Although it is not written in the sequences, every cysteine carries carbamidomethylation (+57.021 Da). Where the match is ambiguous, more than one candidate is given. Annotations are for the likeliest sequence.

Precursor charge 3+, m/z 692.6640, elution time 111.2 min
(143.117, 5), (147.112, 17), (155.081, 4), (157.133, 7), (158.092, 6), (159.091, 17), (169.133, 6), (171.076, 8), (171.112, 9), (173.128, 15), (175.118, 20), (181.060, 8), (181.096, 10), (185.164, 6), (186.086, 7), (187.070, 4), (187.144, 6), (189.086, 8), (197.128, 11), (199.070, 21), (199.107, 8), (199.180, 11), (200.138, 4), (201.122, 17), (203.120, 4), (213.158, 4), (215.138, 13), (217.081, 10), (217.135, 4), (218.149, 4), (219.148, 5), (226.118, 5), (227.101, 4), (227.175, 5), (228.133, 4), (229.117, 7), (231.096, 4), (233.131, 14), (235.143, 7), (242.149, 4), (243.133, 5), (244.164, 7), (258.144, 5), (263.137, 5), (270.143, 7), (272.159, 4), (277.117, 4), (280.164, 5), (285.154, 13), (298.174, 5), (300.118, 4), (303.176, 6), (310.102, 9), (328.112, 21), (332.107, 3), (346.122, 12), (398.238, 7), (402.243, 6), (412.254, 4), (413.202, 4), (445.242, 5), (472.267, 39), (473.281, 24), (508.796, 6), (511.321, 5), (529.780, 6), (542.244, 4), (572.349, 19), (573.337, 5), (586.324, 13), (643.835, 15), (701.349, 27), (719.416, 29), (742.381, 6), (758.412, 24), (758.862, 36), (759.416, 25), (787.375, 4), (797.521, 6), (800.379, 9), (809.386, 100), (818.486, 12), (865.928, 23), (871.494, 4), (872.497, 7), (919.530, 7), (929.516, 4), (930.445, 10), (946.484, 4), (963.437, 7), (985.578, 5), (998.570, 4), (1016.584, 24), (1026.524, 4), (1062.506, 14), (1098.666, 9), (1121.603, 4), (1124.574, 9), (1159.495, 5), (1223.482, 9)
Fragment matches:
m/z 809.386: y14++
m/z 472.267: y8++
m/z 758.862: y13++
m/z 701.349: y12++
m/z 865.928: y15++
m/z 328.112: b3-H2O
m/z 199.070: b2-H2O
m/z 175.118: y1
m/z 201.122: int DI-CO
m/z 643.835: y11++
m/z 586.324: y10++
m/z 215.138: int IT
m/z 346.122: b3
m/z 197.128: int IT-H2O
m/z 199.180: int IL-CO
m/z 181.096: y3++
m/z 930.445: y16++
m/z 217.081: b2
m/z 800.379: y14-H2O++
m/z 189.086: a2
m/z 872.497: y7
m/z 229.117: int DI
m/z 158.092: y1-NH3
m/z 529.780: y9++
m/z 742.381: y6-NH3
m/z 187.144: int IT-CO
m/z 227.175: int IL
m/z 243.133: int EI
m/z 542.244: b5-H2O
m/z 187.070: int DA
m/z 332.107: int TDD
Sequence: ESEITDDDIDAILERGER
Confidence in the match: very strong
PTMs: none; Bonds covered: 12 of 17; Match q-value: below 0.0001; Source protein: SNF2 related chromatin remodeling ATPase 5 (SMARCA1, A0A671UXN3); Order not shown by the fragments: E1-S2, I12-R15, G16-E17
Probable second peptide in the scan: IKAEYEGDGVPTVFVAVAGR, 3+, precursor 693.37. Ions: y3 303.176, y4 402.243, y5 473.281, y6 572.349, y7 719.416, y8 818.486, y9 919.530, b9 963.437, y10 1016.584, b10 1062.506

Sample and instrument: The sample under study is from Sparus aurata. Recorded for this sample: material: skin mucus; treatment: hypoxia. Proteins were digested with trypsin. Acquisition was done on Q Exactive.